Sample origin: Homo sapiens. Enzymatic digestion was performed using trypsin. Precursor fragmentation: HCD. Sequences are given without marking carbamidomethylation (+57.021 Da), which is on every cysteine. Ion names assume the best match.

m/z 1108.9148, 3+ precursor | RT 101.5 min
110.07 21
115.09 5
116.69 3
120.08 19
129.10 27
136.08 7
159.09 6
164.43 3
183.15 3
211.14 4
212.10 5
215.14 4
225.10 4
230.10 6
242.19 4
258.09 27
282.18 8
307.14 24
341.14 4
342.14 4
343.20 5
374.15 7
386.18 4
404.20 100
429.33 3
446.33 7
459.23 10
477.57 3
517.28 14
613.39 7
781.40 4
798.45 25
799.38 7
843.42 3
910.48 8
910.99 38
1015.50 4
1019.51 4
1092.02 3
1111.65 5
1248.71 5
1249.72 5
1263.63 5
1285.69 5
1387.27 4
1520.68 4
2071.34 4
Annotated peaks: 307.14 y(2), 404.20 y(3), 517.28 y(4), 798.45 y(7), 1111.65 y(10), 1248.71 y(11), 242.19 b(2), 459.23 b(4), 799.38 b(7), 843.42 b(16)^2, 1263.63 b(23)^2, 129.10 y(1)-H2O, 386.18 y(3)-H2O, 282.18 b(3)-NH3, 183.15 internal IP-CO, 211.14 internal IP, 212.10 internal PN, 225.10 internal HS, 230.10 internal CP-CO, 258.09 internal CP, 341.14 internal PNE, 110.07 H immonium, 120.08 F immonium, 136.08 Y immonium, 1249.72 y(11) 13C
Best match: LKGCPNEPNFGSLSALVYQHSIIPLALPCK isolated at M+1, high
Molecular formula: C150H239N39O42S2 | Calculated monoisotopic mass: 3322.7206 Da | Bonds covered: 10 of 29 | Protein's organism: Homo sapiens | Residues the ladder does not order: L1-K2, G3-C4, P5-E7, P8-L16, V17-Q19, S21-I23, P24-A26, C29-K30